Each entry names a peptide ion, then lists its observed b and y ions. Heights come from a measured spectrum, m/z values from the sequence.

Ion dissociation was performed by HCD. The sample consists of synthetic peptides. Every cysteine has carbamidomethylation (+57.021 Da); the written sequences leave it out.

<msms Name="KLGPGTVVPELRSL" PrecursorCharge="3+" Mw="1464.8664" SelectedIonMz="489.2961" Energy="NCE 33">
<x>132.102 219.134 242.186 277.668 299.208 327.203 357.711 375.235 376.737 407.245 425.263 453.282 488.319 554.330 617.362 624.377 653.398 669.393 714.414 752.466 813.483 912.551</x>
<ab>11 7 6 6 8 14 762 30 4 16 1 21 262 177 204 10 510 2 999 105 30 2</ab>
<assignment>"y1" "y2" "b2" "b6 2+" "b3" "b7 2+" "y6 2+" "y3" "b8 2+" "y7 2+" "b9 2+" "b5" "y4" "b6" "y5" "b12 2+" "b7" "y13 2+" "y6" "b8" "y7" "y8"</assignment>
</msms>

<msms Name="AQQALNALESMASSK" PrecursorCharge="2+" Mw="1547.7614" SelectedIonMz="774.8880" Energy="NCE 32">
<x>147.113 200.103 234.145 321.177 328.162 392.214 399.199 512.283 523.254 610.286 697.363 739.329 852.413 923.450 1037.493 1150.577 1221.614 1349.673</x>
<ab>157 807 105 233 477 219 373 50 162 455 42 527 586 532 999 625 528 327</ab>
<assignment>"y1" "b2" "y2" "y3" "b3" "y4" "b4" "b5" "y5" "y6" "b7" "y7" "y8" "y9" "y10" "y11" "y12" "y13"</assignment>
</msms>

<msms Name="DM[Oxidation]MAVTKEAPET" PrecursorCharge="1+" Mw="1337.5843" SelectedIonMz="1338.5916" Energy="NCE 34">
<x>263.070 346.161 394.110 417.198 465.147 564.216 665.263 674.336 775.383 793.358 874.452 922.401 945.489 993.438 1219.533 1223.565</x>
<ab>454 247 668 112 999 371 232 284 285 28 36 474 21 377 23 18</ab>
<assignment>"b2" "y3" "b3" "y4" "b4" "b5" "b6" "y6" "y7" "b7" "y8" "b8" "y9" "b9" "b11" "y11"</assignment>
</msms>

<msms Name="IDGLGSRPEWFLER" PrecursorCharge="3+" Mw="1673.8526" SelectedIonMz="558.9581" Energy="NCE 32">
<x>175.119 229.118 282.661 286.140 304.162 399.224 417.246 488.748 556.280 564.314 566.799 610.315 629.814 638.825 686.356 695.367 699.378 723.878 750.393 750.878 781.392 879.436 925.474 976.489 1111.553 1258.621</x>
<ab>79 128 1 106 8 4 12 10 1 16 8 33 13 521 1 79 2 999 32 3 795 3 2 55 1 4</ab>
<assignment>"y1" "b2" "y4 2+" "b3" "y2" "b4" "y3" "y7 2+" "b10 2+" "y4" "y8 2+" "y9 2+" "b11 2+" "y10 2+" "b12 2+" "y11 2+" "b7" "y12 2+" "y5" "b13 2+" "y13 2+" "y6" "b9" "y7" "b10" "b11"</assignment>
</msms>

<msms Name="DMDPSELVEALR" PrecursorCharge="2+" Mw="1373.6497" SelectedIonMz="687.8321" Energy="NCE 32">
<x>175.119 247.075 288.203 359.240 362.102 459.154 488.283 507.285 546.186 564.798 587.351 675.229 700.435 788.313 829.478 916.510 1013.563 1128.589</x>
<ab>115 322 40 142 198 19 298 604 8 39 411 24 400 22 274 422 999 255</ab>
<assignment>"y1" "b2" "y2" "y3" "b3" "b4" "y4" "y9 2+" "b5" "y10 2+" "y5" "b6" "y6" "b7" "y7" "y8" "y9" "y10"</assignment>
</msms>

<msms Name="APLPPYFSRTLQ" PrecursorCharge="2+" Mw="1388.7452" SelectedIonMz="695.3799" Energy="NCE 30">
<x>147.076 169.097 260.160 282.181 379.234 457.740 506.267 517.309 554.793 604.341 611.335 622.345 639.350 659.861 751.410 786.419 914.473 1011.526 1108.579 1221.663 1243.683</x>
<ab>14 134 2 53 28 2 68 3 999 14 6 4 2 5 26 2 26 162 217 43 2</ab>
<assignment>"y1" "b2" "y2" "b3" "b4" "y7 2+" "y8 2+" "y4" "y9 2+" "y5" "y10 2+" "b11 2+" "b6" "y11 2+" "y6" "b7" "y7" "y8" "y9" "y10" "b11"</assignment>
</msms>

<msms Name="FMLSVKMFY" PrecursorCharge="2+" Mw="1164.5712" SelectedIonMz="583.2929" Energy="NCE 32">
<x>182.081 279.116 329.150 588.285 687.353 706.396 774.385 837.436 887.470 984.505 1018.510</x>
<ab>716 999 253 544 264 472 558 229 753 74 108</ab>
<assignment>"y1" "b2" "y2" "y4" "y5" "b6" "y6" "b7" "y7" "b8" "y8"</assignment>
</msms>

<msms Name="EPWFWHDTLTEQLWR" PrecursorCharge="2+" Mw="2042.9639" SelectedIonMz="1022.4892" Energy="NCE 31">
<x>175.119 227.103 361.198 413.182 474.282 560.250 602.341 649.828 657.301 731.383 742.868 746.330 816.402 832.431 883.389 909.442 945.515 957.968 1046.563 1161.590 1298.649 1484.728 1631.797</x>
<ab>276 60 195 218 103 179 282 471 20 157 222 94 186 343 65 188 222 144 670 874 999 469 121</ab>
<assignment>"y1" "b2" "y2" "b3" "y3" "b4" "y4" "y10 2+" "b10 2+" "y5" "y11 2+" "b5" "y12 2+" "y6" "b6" "y13 2+" "y7" "y14 2+" "y8" "y9" "y10" "y11" "y12"</assignment>
</msms>